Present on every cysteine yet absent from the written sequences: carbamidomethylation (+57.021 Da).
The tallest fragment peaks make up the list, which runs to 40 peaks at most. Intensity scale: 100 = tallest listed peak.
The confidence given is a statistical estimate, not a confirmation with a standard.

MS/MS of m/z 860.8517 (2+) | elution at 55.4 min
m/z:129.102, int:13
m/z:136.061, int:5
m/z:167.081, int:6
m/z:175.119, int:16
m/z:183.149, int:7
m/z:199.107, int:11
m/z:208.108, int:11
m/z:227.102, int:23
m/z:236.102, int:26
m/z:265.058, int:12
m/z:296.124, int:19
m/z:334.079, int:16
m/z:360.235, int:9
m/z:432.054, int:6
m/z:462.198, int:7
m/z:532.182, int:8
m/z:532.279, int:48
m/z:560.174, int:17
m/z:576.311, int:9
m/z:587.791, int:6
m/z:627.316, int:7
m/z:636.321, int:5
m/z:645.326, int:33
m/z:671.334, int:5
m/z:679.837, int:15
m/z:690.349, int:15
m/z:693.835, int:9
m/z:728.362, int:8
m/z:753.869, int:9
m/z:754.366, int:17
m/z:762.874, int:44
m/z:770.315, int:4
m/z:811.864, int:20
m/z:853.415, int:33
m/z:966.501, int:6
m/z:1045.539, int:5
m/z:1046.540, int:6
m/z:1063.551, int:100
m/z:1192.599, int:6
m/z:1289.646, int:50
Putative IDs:
#1 S[+79.9663]PS[+79.9663]PEPIYNSEGKR, probability 0.99
Modified residues: phosphorylation on S1 and phosphorylation on S3
Explained intensity: 72%
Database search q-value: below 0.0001
Observed mass: 1719.689 Da
Assignments: {"y9": 1063.551, "y11": 1289.646, "y9++": 532.279, "y7": 853.415, "y11++": 645.326, "internal PE": 227.102, "parent-H3PO4++": 811.864, "b5-H3PO4": 560.174, "y1": 175.119, "b3-H3PO4": 334.079, "y12-H3PO4++": 679.837, "y6": 690.349, "b2": 265.058, "internal PE-CO": 199.107, "y3": 360.235, "y5": 576.311, "y13-H3PO4++": 728.362, "y8": 966.501, "y9-H2O iso1": 1046.540, "b2-H3PO4": 167.081, "y10-H2O++": 587.791, "y10": 1192.599, "b3": 432.054, "y9-H2O": 1045.539, "y11-H2O++": 636.321, "b7-H3PO4": 770.315}

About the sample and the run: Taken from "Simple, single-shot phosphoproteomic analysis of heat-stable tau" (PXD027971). Organisms in this study: Macaca mulatta and Rattus norvegicus. The sample: material: dorsolateral prefrontal cortex; time: 15.5 years of age; age group: young; extract: heat-stable fraction, TiO2 phosphopeptide enrichment. Digestion was done with trypsin. Analysis was carried out on Q Exactive.